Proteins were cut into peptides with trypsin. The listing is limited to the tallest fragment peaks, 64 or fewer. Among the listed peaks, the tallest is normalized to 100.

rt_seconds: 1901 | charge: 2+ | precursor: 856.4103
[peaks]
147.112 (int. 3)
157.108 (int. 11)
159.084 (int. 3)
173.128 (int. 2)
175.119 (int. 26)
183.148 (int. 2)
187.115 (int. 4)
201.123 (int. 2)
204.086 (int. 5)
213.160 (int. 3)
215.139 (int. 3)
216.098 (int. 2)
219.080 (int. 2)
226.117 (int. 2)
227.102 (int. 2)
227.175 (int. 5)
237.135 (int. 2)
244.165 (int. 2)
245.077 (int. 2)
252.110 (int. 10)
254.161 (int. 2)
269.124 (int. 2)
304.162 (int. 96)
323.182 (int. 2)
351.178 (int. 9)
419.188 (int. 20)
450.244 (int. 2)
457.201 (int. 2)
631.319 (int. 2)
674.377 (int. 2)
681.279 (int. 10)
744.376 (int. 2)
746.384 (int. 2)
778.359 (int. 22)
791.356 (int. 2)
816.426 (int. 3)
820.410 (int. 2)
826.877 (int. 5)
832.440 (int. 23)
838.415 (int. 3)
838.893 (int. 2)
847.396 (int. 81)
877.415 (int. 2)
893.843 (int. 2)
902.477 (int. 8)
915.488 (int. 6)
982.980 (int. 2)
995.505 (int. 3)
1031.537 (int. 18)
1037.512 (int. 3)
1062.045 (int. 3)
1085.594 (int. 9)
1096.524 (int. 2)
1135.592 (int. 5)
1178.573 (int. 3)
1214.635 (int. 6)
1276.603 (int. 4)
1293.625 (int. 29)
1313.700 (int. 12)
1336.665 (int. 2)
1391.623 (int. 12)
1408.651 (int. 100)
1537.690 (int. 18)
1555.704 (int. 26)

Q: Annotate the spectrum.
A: {"y1 +R": 175.119, "y2 +E": 304.162, "y3 +D": 419.188, "y5 +FD": 681.279, "y13": 1555.704, "y13++": 778.359, "b2 +RP": 254.161, "b9": 1031.537, "b11 +FD": 1293.625, "b12 +D": 1408.651, "b13 +E": 1537.690, "y1-H2O": 157.108, "b2-NH3": 237.135, "b11-NH3": 1276.603, "b12-NH3": 1391.623, "p-H2O++": 847.396, "int. DE": 245.077}

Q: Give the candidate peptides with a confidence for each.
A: RPPGYAFLEFDDER
Estimated confidence: 0.99